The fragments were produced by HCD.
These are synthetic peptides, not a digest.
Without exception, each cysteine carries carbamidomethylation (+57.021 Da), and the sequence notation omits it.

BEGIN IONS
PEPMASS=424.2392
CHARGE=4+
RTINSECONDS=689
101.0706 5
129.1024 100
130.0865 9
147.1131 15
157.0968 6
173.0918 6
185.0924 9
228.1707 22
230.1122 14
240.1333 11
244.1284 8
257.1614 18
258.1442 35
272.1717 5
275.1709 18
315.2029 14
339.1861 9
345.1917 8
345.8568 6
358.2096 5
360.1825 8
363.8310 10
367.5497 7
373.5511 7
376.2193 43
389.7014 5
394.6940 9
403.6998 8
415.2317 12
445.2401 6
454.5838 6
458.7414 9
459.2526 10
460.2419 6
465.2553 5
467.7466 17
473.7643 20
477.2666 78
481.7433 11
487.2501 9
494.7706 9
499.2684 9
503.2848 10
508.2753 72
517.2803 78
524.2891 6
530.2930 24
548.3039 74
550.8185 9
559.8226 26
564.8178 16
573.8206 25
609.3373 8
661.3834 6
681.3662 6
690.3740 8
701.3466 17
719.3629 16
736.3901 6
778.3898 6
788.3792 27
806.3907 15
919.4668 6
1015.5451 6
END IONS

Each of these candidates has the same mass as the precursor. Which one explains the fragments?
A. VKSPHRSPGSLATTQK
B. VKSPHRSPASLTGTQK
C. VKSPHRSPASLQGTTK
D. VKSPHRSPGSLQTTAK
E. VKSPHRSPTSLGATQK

A, namely VKSPHRSPGSLATTQK.

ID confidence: high, 99%
Ions assigned:
- 101.0706: imm Q
- 129.1024: y1-H2O
- 130.0865: y1-NH3
- 147.1131: y1
- 157.0968: int SP-CO
- 173.0918: int AT
- 185.0924: int SP
- 228.1707: b2
- 230.1122: int TQ
- 257.1614: y2-H2O
- 258.1442: y2-NH3
- 275.1709: y2
- 315.2029: b3
- 345.1917: b10+++
- 358.2096: y3-H2O
- 376.2193: y3
- 459.2526: y4-H2O
- 460.2419: y4-NH3
- 465.2553: b9-NH3++
- 473.7643: b9++
- 477.2666: y4
- 508.2753: b10-H2O++
- 517.2803: b10++
- 530.2930: y5-H2O
- 548.3039: y5
- 564.8178: b11-H2O++
- 573.8206: b11++
- 609.3373: b12++
- 661.3834: y6
- 681.3662: y13-H2O++
- 690.3740: y13++
- 1015.5451: b10-H2O